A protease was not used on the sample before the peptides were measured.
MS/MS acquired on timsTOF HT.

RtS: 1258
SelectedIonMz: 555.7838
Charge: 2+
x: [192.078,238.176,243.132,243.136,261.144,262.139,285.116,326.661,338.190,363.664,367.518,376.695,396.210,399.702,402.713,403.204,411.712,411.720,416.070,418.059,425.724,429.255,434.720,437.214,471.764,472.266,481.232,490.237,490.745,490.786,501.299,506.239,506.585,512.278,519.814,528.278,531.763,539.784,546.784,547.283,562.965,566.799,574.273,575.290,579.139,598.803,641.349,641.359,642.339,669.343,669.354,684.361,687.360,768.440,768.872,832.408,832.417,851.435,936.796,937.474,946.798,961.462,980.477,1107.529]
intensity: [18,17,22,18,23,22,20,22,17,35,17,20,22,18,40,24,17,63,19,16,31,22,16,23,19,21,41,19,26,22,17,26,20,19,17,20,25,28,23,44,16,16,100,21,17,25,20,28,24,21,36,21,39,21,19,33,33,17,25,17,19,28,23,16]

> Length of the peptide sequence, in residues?
9 residues.

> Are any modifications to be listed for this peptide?
No reportable modification.

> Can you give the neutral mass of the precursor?
It is 1109.553 Da, since (m/z − 1.00728) × 2 gives that value.

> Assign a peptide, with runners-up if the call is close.
EGLHHLYEI (confidence 0.98)

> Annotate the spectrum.
y2-H2O: 243.13
y2: 261.14
b4: 437.21
b8-H2O^2: 481.23
b8^2: 490.24
p-H2O^2: 546.78
b5: 574.27
b6-H2O: 669.34
b6: 687.36
b7-H2O: 832.41
b8-H2O: 961.46

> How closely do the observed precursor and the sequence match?
The calculated value is m/z 555.7826, and the resulting error is +2.2 ppm.